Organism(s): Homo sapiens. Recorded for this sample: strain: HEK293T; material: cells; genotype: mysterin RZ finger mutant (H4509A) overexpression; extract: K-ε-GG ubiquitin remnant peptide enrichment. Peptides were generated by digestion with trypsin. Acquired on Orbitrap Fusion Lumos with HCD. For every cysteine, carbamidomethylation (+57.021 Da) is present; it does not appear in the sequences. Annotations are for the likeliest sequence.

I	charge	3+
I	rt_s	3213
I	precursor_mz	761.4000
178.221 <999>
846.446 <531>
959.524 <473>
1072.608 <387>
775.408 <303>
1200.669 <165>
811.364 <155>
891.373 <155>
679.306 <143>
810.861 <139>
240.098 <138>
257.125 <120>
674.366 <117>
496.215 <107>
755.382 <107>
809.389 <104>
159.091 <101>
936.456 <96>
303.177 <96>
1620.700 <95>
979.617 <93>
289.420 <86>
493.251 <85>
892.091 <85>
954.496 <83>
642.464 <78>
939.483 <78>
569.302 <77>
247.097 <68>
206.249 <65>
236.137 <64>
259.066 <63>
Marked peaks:
- 240.098: b2-NH3
- 257.125: b2
- 303.177: y2
- 496.215: b4-NH3
- 674.366: y4
- 755.382: b6
- 775.408: y5
- 809.389: b7-NH3
- 846.446: y6
- 936.456: b8-H2O
- 959.524: y7
- 1072.608: y8
- 1200.669: y9
Plausible peptides:
1) QQQQIEAQQQLLATK(+114.04)EQR (almost certain)
Error: +0.3 ppm | Matched intensity: 50% | Protein: Apoptosis-stimulating of p53 protein 2 (TP53BP2, Q13625) | Residues: 138-155 | Species: Homo sapiens | Order not fixed by the main ion series: Q3-E6, A7-Q9, K15-E16, Q17-R18